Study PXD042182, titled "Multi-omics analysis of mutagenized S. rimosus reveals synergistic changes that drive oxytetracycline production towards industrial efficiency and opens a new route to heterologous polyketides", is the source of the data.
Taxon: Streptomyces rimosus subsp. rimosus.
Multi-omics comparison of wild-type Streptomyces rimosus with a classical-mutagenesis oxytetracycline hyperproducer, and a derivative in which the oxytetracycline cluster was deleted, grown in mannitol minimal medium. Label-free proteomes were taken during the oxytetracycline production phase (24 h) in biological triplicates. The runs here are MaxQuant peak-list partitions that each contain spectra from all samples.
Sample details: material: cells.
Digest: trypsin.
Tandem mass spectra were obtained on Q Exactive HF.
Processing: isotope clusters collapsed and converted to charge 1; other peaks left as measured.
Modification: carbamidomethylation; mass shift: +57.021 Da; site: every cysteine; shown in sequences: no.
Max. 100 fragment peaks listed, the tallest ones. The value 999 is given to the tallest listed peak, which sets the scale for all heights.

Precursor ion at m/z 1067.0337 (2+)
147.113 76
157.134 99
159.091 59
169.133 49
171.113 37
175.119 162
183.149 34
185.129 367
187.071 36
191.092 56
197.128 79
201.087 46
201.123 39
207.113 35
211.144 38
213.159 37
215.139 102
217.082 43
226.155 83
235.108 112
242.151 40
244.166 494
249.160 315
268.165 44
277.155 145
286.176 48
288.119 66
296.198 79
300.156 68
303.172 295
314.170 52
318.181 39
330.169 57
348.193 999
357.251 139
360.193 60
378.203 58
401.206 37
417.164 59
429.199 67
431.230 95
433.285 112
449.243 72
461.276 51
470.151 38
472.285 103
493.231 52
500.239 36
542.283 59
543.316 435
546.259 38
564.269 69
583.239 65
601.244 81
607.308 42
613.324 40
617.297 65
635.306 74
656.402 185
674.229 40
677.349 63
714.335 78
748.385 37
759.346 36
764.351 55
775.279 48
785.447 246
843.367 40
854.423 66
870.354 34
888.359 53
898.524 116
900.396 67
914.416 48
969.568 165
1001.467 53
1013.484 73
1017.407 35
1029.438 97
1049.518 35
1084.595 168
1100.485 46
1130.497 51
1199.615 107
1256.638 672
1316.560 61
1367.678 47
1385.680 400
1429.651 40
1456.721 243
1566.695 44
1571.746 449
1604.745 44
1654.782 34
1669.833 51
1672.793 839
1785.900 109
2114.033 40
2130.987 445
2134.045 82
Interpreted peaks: {"147.11": "y1", "244.17": "y2", "357.25": "y3", "543.32": "y5", "656.40": "y6", "785.45": "y7", "898.52": "y8", "969.57": "y9", "1084.60": "y10", "1199.62": "y11", "1256.64": "y12", "1385.68": "y13", "1456.72": "y14", "1571.75": "y15", "1672.79": "y16", "1785.90": "y17", "185.13": "b2", "348.19": "b3", "461.28": "b4", "677.35": "b6", "748.39": "b7", "226.16": "y2-H2O", "1367.68": "y13-H2O", "1654.78": "y16-H2O", "157.13": "a2", "433.29": "a4", "183.15": "int. LP-CO", "187.07": "int. DA", "197.13": "int. IT-H2O", "201.09": "int. AE", "207.11": "int. AY-CO", "211.14": "int. LP", "215.14": "int. IT", "217.08": "int. TD", "235.11": "int. AY", "249.16": "int. YI-CO", "277.16": "int. YI", "288.12": "int. TDA", "300.16": "int. DAI", "314.17": "int. AIE", "330.17": "int. ITD", "360.19": "int. YIT-H2O", "378.20": "int. YIT", "401.21": "int. ITDA", "417.16": "int. TDAE", "429.20": "int. DAIE", "449.24": "int. AYIT", "493.23": "int. YITD"}
Call: IAYITDAEGDDAIEIADLPK
Reliability: almost certain
PTMs: none
Formula: C94H149N21O35
Intensity explained: 70%
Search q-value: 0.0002
Species: Streptomyces rimosus
Order taken from the database: I1-A2, A16-D17